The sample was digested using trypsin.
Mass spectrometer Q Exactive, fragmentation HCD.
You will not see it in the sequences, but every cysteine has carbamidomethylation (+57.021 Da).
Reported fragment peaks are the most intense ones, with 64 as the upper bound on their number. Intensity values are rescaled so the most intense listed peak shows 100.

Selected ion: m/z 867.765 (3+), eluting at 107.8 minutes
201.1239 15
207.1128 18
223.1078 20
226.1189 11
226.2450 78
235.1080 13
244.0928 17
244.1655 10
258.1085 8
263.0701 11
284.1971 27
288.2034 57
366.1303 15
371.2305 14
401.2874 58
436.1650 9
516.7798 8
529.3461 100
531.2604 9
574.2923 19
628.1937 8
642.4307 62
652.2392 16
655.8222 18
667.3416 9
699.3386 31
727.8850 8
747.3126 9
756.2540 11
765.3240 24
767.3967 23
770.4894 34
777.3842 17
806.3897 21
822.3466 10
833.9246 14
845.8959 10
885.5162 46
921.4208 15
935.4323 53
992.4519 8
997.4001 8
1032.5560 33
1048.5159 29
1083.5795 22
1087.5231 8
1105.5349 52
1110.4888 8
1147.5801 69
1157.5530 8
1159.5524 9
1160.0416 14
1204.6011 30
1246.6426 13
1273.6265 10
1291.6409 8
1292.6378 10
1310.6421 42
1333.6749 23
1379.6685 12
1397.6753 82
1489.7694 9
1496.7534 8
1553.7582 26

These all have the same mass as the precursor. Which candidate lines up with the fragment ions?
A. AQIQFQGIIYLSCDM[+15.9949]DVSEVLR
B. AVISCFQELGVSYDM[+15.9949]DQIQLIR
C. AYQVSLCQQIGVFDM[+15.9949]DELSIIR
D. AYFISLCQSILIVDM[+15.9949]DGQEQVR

It's B: AVISCFQELGVSYDM[+15.9949]DQIQLIR. The b and y ion matches total 1 for A, 28 for B, 3 for C and 1 for D.

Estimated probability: 99%
Matched peaks: 201.12: int. IS; 244.09: int. DQ; 258.11: int. QE; 263.07: int. DM[+15.9949]; 284.20: b3; 288.20: y2; 366.13: int. SYD; 371.23: b4; 401.29: y3; 436.17: int. CFQ; 516.78: y8²⁺; 529.35: y4; 531.26: b5; 574.29: y9²⁺; 642.43: y5; 655.82: y10²⁺; 667.34: y11-CH4SO²⁺; 699.34: y11²⁺; 770.49: y6; 777.38: y13²⁺; 806.39: b7; 833.92: y14²⁺; 885.52: y7; 935.43: b8; 1032.56: y8; 1048.52: b9; 1083.58: y9-CH4SO; 1087.52: b10-H2O; 1105.53: b10; 1147.58: y9; 1159.55: y19²⁺; 1204.60: b11; 1246.64: y10-CH4SO; 1273.63: b12-H2O; 1291.64: b12; 1292.64: y10-H2O; 1310.64: y10; 1333.67: y11-CH4SO; 1379.67: y11-H2O; 1397.68: y11; 1489.77: y13-CH4SO; 1496.75: y12; 1553.76: y13